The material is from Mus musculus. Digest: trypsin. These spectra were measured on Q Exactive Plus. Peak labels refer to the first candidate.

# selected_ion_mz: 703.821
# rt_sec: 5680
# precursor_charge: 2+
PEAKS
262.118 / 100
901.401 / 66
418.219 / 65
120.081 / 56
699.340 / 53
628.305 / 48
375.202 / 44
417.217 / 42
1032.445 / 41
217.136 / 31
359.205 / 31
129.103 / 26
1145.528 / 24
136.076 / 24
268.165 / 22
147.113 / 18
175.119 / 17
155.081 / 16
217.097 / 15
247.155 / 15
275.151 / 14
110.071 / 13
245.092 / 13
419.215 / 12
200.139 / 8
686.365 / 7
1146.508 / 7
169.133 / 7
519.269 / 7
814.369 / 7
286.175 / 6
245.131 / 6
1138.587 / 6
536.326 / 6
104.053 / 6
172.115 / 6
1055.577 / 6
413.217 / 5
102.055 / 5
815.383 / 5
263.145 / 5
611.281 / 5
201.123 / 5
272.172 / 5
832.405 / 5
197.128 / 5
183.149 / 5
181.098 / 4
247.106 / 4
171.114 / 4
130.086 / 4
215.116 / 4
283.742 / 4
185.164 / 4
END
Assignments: {"175.119": "y1 +R", "272.172": "y2 +P", "359.205": "y3 +S", "628.305": "y6 +PGD", "699.340": "y7 +A", "814.369": "y8 +D", "901.401": "y9 +S", "1032.445": "y10 +M", "1145.528": "y11 +L", "262.118": "b2 +FN", "375.202": "b3 +L", "611.281": "y6-NH3", "245.092": "b2-NH3", "155.081": "int PG", "217.136": "int LM-CO", "245.131": "int LM", "104.053": "imm. M", "120.081": "imm. F"}
Top hit: FNLMSDAPGDSPR
ID confidence: near certain, 99%
Elemental formula: C59H91N17O21S; Monoisotopic mass: 1405.6296 Da; Bond coverage: 9 of 12; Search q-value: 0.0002; Taxon: Mus musculus; Precursor neutral mass: 1405.627 Da; Residues whose order the peaks leave open: F1-N2, P8-D10